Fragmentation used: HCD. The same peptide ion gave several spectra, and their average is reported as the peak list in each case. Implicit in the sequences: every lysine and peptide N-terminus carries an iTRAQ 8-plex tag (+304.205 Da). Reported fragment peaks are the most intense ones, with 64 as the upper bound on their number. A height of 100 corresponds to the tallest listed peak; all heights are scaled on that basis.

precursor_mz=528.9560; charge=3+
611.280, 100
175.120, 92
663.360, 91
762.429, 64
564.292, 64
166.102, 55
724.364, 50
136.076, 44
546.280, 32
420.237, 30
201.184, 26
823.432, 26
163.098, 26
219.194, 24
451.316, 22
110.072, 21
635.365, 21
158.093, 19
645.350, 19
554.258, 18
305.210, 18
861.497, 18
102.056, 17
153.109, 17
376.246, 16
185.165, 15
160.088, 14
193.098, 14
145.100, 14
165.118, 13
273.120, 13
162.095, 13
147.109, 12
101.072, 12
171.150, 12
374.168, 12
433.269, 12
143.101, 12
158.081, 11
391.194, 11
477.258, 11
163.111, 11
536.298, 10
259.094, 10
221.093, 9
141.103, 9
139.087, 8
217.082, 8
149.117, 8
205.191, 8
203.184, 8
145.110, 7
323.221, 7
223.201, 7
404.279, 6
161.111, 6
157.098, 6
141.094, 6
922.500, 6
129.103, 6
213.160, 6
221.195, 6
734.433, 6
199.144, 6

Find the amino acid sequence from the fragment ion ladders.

The neutral mass is 1583.846 Da for the 3+ precursor at m/z 528.9560.

In the y series, reading runs from the C-terminus and begins at water plus a proton (19.018):
y1 175.120: +156.102 = R
y3 391.194: +216.074 = tentatively C + L/I, or D + T, or E + S, order unknown
y4 554.258: +163.064 = Y
y5 611.280: +57.022 = G
y6 724.364: +113.084 = L/I
y7 823.432: +99.068 = V
y8 922.500: +99.068 = V
How far from the last y ion to MH+? 662.35 = an unresolved gap

Here is the b series, read from the N-terminus and starting from a proton (1.007):
b1 420.237: +419.230 = D with the terminal +304.21
b2 477.258: +57.021 = G
b3 564.292: +87.034 = S
b4 663.360: +99.068 = V
b5 762.429: +99.069 = V
b6 861.497: +99.068 = V

These steps get as far as DGSVVVLGY<216.074>R, leaving the gaps open. Leu and Ile weigh the same, so both are written L.

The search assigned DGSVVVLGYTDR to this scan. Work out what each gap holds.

TD accounts for the 216.074 gap (calc. 216.075).
The whole peptide comes to 1583.846 Da, against 1583.846 measured.

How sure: 0.99
Peak annotations:
611.28 → y5+
175.12 → y1+
663.36 → b4+
762.43 → b5+
564.29 → b3+
724.36 → y6+
136.08 → imm Y
546.28 → b3-H2O+
420.24 → b1+
823.43 → y7+
635.37 → a4+
158.09 → y1-NH3+
645.35 → b4-H2O+
554.26 → y4+
305.21 → whole tag
861.50 → b6+
185.17 → internal VL-CO
193.10 → internal GY-CO
273.12 → y2-NH3+
171.15 → internal VV-CO
374.17 → y3-NH3+
391.19 → y3+
477.26 → b2+
536.30 → a3+
221.09 → internal GY
217.08 → internal TD
922.50 → y8+
213.16 → internal VL
734.43 → a5+
199.14 → internal VV